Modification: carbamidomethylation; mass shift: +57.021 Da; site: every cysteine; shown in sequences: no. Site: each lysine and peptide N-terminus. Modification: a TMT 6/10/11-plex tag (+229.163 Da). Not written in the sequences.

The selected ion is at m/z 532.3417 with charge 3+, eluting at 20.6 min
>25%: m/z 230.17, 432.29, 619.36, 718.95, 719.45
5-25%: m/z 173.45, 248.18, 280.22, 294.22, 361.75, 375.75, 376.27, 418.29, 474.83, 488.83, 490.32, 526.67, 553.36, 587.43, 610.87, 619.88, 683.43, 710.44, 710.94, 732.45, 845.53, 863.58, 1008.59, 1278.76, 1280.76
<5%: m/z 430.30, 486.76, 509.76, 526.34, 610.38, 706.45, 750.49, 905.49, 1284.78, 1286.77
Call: KYLIENK
Assignment confidence: very high, 99%
Modifications: only the fixed ones | Molecular formula: C66[13C]12H130N13[15N]3O18 | Cleavages seen: 6 of 6 | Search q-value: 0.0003
Fragment matches: b3++ = 432.29, intact tag = 230.17, y3 = 619.36, y4 = 732.45, b2++ = 375.75, y2 = 490.32, b4++ = 488.83, b5++ = 553.36, y1 = 376.27, b1++ = 294.22, y6 = 1008.59, y5 = 845.53, precursor-NH3+++ = 526.67, b3 = 863.58, b1 = 587.43, b6++ = 610.38, precursor-H2O+++ = 526.34, b2 = 750.49

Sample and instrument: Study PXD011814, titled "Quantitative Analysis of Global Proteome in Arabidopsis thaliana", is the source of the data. Organism: Arabidopsis thaliana. Recorded for this sample: material: seedling. Peptides were produced with trypsin as the protease. The fragmentation method was HCD, and the measurements were made on Q Exactive.